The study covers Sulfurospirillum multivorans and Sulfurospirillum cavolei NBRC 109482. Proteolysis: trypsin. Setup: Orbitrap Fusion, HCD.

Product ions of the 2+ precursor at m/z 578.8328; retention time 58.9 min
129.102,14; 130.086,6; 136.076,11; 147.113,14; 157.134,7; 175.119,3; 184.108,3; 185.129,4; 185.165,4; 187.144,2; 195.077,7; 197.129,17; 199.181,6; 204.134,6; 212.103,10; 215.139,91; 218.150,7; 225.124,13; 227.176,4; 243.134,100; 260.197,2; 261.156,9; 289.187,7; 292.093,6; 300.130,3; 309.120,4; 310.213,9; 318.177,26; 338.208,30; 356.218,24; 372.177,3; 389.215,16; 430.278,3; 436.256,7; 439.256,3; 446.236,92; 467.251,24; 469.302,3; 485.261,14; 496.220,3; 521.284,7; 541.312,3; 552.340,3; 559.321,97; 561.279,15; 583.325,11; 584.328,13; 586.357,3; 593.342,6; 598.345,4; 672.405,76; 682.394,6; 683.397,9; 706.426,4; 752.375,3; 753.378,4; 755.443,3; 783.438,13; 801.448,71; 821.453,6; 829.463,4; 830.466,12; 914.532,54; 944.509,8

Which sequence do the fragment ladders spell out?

Precursor record: m/z 578.8328 | charge 2+ | neutral mass 1155.651 Da.

y series read C-terminus first; origin at water plus a proton (19.018):
y1 147.113: +128.095 = K
y2 204.134: +57.021 = G
y3 261.156: +57.022 = G
y4 318.177: +57.021 = G
y5 389.215: +71.038 = A
y6 446.236: +57.021 = G
y7 559.321: +113.085 = L/I
y8 672.405: +113.084 = L/I
y9 801.448: +129.043 = E
y10 914.532: +113.084 = L/I
Going from the last y ion to the whole peptide (MH+): 242.13 = tentatively E + L/I, or K + N, order unknown

Series: b; read from: N-terminus; start: a proton (1.007):
b2 243.134: +242.127 = tentatively E + L/I, or K + N, order unknown
b3 356.218: +113.084 = L/I
b4 485.261: +129.043 = E
b5 598.345: +113.084 = L/I

So far the sequence reads [gap 242.127]LELLGAGGGK, with masses in place of the unread parts. Any L could be I.

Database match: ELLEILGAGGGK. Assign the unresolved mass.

- EL: calculated 242.127, observed 242.127
The whole peptide comes to 1155.650 Da, against 1155.651 measured.

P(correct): 0.99
Peak annotations:
- 243.134: b2
- 559.321: y7
- 446.236: y6
- 215.139: a2
- 672.405: y8
- 801.448: y9
- 914.532: y10
- 338.208: b3-H2O
- 318.177: y4
- 356.218: b3
- 467.251: b4-H2O
- 389.215: y5
- 129.102: y1-H2O
- 485.261: b4
- 147.113: y1
- 783.438: y9-H2O
- 225.124: b2-H2O
- 261.156: y3
- 199.181: int(LL-CO)
- 130.086: y1-NH3
- 204.134: y2
- 227.176: int(LL)
- 598.345: b5
- 469.302: int(LLEI)